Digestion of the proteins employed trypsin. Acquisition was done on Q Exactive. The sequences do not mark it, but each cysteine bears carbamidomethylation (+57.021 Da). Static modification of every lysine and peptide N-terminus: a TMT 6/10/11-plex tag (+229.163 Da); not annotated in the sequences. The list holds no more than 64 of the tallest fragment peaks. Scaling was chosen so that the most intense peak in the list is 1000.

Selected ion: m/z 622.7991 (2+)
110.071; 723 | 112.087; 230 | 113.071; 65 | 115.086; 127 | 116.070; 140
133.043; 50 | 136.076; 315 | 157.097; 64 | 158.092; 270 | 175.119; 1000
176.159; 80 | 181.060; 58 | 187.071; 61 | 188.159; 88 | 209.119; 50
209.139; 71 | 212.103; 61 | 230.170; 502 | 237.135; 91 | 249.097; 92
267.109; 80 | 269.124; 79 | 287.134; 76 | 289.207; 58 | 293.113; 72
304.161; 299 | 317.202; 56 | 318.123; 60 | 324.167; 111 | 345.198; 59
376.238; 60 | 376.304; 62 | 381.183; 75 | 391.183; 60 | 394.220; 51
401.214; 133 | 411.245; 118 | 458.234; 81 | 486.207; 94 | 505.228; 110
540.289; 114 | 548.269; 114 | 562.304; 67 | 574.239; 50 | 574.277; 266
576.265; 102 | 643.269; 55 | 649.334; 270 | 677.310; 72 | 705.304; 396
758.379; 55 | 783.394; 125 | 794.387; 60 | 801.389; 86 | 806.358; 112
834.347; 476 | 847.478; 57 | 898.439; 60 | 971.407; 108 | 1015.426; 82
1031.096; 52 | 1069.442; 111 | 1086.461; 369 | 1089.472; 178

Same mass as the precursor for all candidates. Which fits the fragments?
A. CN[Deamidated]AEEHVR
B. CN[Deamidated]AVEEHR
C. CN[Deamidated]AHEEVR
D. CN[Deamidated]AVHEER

Result: A, CN[Deamidated]AEEHVR. The number of matched b and y ions is 9 for A, 3 for B, 5 for C and 4 for D.

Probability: 98%
Explained peaks:
110.071 → H immonium
112.087 → R-NH3 immonium
133.043 → C(cam) immonium
158.092 → y1-NH3
175.119 → y1
230.170 → tag ion
394.220 → y3-NH3
411.245 → y3
486.207 → b6²⁺
505.228 → b2
540.289 → y4
548.269 → a3
576.265 → b3
677.310 → a4
705.304 → b4
806.358 → a5
834.347 → b5
971.407 → b6